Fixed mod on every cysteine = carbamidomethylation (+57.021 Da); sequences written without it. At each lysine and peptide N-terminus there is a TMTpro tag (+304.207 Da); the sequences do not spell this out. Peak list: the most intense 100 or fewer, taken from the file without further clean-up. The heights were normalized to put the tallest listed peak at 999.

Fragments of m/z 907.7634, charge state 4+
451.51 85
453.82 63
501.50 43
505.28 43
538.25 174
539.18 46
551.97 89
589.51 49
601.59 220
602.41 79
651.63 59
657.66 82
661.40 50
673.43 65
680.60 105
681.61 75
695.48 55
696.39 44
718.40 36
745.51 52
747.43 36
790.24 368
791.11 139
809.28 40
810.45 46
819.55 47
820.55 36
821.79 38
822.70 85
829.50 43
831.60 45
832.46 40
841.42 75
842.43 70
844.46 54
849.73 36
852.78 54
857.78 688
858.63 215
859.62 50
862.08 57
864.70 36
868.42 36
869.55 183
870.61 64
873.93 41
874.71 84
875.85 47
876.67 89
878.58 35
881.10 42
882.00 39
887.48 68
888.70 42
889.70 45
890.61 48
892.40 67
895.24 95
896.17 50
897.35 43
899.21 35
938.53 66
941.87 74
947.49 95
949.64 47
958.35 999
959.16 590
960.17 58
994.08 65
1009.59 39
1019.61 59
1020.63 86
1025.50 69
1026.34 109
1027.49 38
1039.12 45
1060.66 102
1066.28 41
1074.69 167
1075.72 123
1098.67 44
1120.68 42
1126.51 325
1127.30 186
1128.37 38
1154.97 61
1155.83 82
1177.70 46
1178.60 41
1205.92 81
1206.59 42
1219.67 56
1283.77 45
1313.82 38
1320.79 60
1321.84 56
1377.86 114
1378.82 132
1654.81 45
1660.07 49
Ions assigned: 451.51 y1; 505.28 b2; 538.25 y2 or y8²⁺; 651.63 y3; 657.66 y11²⁺; 790.24 y14²⁺; 819.55 b6; 857.78 b16²⁺; 958.35 y18²⁺; 1019.61 b8; 1074.69 y8; 1075.72 y8 isotope; 1120.68 b9; 1126.51 y22²⁺; 1219.67 b10; 1313.82 y11; 1320.79 b11; 1321.84 b11 isotope; 1377.86 b12
Shortlist:
1. EAASGVTVTVTGPPAAPAPAPPAPAAPAPGTLSK (confidence 99%)
Chemical formula: C151[13C]14H269N37[15N]4O49
Mass error: +2.1 ppm
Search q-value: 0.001
Source protein: Voltage-dependent calcium channel gamma-8 subunit (Cacng8, Q8VHW5)
Neutral mass: 3627.024 Da

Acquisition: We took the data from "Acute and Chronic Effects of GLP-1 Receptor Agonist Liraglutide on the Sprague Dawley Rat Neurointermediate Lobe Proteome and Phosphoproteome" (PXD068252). The sample derives from Rattus norvegicus. Cleaved with trypsin. MS/MS on Orbitrap Fusion Lumos, fragmentation by CID. Fragment masses are of low resolution, good to about 0.5 m/z.